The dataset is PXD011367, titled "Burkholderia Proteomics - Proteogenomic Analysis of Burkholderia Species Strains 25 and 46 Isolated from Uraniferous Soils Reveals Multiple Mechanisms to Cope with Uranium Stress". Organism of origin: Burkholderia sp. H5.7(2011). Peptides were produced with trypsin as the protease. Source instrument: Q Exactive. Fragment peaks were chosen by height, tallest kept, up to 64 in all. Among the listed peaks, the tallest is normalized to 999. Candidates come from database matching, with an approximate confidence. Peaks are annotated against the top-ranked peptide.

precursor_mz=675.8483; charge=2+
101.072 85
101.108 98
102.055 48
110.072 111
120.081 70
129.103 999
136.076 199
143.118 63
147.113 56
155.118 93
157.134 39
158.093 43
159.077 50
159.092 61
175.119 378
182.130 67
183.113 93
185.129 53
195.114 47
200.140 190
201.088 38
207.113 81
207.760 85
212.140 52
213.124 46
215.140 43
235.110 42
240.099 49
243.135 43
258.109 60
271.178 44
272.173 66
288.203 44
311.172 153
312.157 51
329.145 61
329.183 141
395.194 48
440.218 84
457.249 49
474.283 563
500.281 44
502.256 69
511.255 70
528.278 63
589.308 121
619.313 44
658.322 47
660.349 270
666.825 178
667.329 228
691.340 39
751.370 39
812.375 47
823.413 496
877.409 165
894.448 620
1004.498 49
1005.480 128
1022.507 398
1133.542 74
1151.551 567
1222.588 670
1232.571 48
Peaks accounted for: 101.072 is imm(Q), 101.108 is a1, 102.055 is imm(E), 136.076 is imm(Y), 158.093 is y1-NH3, 159.092 is imm(W), 175.119 is y1, 182.130 is b2-H2O, 183.113 is b2-NH3, 200.140 is b2, 201.088 is int. AE, 207.113 is int. AY-CO, 235.110 is int. AY, 240.099 is int. EQ-H2O, 258.109 is int. EQ, 271.178 is y2-NH3, 288.203 is y2, 311.172 is b3-H2O, 312.157 is b3-NH3, 329.145 is int. AEQ, 329.183 is b3, 440.218 is b4-NH3, 474.283 is y3, 500.281 is a5, 511.255 is b5-NH3, 528.278 is b5, 589.308 is y4, 660.349 is y5, 667.329 is precursor-NH3(2+), 691.340 is b6, 823.413 is y6, 877.409 is b8, 894.448 is y7, 1004.498 is y8-H2O, 1005.480 is y8-NH3, 1022.507 is y8, 1133.542 is y9-H2O, 1151.551 is y9, 1222.588 is y10
Assignment: KAEQAYADWLR
P(correct): 0.99
Runners-up: none found
PTMs: none | Chemical formula: C61H91N17O18 | Calculated monoisotopic mass: 1349.6728 Da | Matched intensity: 73% | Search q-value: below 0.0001 | Stretches of unproven order: none